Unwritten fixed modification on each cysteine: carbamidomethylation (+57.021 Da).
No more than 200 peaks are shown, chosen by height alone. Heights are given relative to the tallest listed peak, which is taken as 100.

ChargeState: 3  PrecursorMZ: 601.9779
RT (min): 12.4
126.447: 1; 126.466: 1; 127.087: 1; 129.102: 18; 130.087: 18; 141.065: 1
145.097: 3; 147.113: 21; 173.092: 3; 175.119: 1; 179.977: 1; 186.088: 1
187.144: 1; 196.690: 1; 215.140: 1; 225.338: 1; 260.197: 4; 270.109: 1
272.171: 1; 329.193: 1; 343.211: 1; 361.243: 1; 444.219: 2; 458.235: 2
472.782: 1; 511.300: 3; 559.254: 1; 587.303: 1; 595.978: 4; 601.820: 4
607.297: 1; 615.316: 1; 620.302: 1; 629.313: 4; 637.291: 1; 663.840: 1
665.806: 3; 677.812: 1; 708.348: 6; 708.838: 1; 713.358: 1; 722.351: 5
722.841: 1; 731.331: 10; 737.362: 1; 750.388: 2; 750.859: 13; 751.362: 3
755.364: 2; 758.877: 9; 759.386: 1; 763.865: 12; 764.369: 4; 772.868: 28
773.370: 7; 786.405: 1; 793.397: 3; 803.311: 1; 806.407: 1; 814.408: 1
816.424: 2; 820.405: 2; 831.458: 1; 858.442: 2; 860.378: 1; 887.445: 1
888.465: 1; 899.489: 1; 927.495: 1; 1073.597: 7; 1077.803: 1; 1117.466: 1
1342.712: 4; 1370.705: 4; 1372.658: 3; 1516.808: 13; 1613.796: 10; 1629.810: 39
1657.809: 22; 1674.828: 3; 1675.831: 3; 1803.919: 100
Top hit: ATDTRADEQERGITIK, 0.99
Formula: C73H126N24O29
Matched intensity: 77%
Bond coverage: 10 of 15
Ion assignments:
  147.113 y1
  260.197 y2
  361.243 y3
  472.782 y8++
  1073.597 y9
  1516.808 y13
  816.424 y14++
  173.092 b2
  731.331 b7
  860.378 b8
  1117.466 b10
  637.291 b11++
  665.806 b12++
  722.351 b13++
  772.868 b14++
  1657.809 b15
  129.102 y1-H2O
  130.087 y1-NH3
  750.388 y13-NH3++
  858.442 y15-NH3++
  270.109 b3-H2O
  763.865 b14-H2O++
  820.405 b15-H2O++
  145.097 a2
  1629.810 a15
  595.978 precursor-H2O+++
  1803.919 precursor
  187.144 internal-IT-CO
  215.140 internal-IT
  329.193 internal-TRA
  444.219 internal-DTRA
  764.369 b14-H2O++ isotope
  773.370 b14++ isotope

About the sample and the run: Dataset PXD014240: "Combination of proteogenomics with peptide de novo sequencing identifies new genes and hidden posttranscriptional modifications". This sample is of Sordaria macrospora origin. Sample conditions: strain: R19027 (wild type); genotype: wild type; genome: PRJNA391581; material: mycelium; time: 7 days; medium: BMM liquid medium; method: trypsin digestion, pH 8. Proteins were subjected to digestion with trypsin.